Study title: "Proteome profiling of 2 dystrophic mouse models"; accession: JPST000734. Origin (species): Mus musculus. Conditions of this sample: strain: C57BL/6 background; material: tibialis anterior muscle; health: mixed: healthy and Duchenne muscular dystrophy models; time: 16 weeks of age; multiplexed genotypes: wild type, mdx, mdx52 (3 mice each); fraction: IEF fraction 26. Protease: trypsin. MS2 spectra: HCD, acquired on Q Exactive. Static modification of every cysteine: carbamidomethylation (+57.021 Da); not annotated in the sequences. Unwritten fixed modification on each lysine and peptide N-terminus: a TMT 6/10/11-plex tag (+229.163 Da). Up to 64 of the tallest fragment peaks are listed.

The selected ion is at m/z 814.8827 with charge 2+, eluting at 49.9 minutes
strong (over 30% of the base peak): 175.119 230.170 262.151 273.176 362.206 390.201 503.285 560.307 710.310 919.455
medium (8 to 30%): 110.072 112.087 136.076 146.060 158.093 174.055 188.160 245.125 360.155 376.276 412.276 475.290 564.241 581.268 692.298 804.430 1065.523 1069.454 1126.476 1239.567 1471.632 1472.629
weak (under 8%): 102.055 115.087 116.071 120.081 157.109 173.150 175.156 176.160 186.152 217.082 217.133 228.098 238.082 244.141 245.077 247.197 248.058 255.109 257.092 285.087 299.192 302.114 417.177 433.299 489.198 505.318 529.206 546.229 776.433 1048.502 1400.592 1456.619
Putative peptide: CLGPFDEW[Trp->Kynurenin]ESR
Confidence: 90%
Modified residues: oxidation to kynurenine on W8
Precursor mass error: +0.3 ppm
Bonds covered: 8 of 10
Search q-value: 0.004
Protein match: Glycogen debranching enzyme (Agl, F8VPN4)
Observed mass: 1627.751 Da
Order not fixed by the main ion series: P4-F5, W8-E9
Peaks accounted for: 102.055: Imm-E, 112.087: Imm-R-NH3, 120.081: Imm-F, 157.109: y1-H2O, 158.093: y1-NH3, 175.119: y1, 217.082: ES internal, 230.170: whole tag, 244.141: y2-H2O, 245.077: DE internal, 245.125: y2-NH3, 262.151: y2, 360.155: PFD internal, 362.206: a1, 390.201: b1, 417.177: GPFD internal, 475.290: a2, 489.198: PFDE internal, 503.285: b2, 560.307: b3, 564.241: y4-NH3, 581.268: y4, 692.298: y5-H2O, 710.310: y5, 776.433: a5, 804.430: b5, 919.455: b6, 1048.502: b7, 1069.454: y8, 1126.476: y9, 1239.567: y10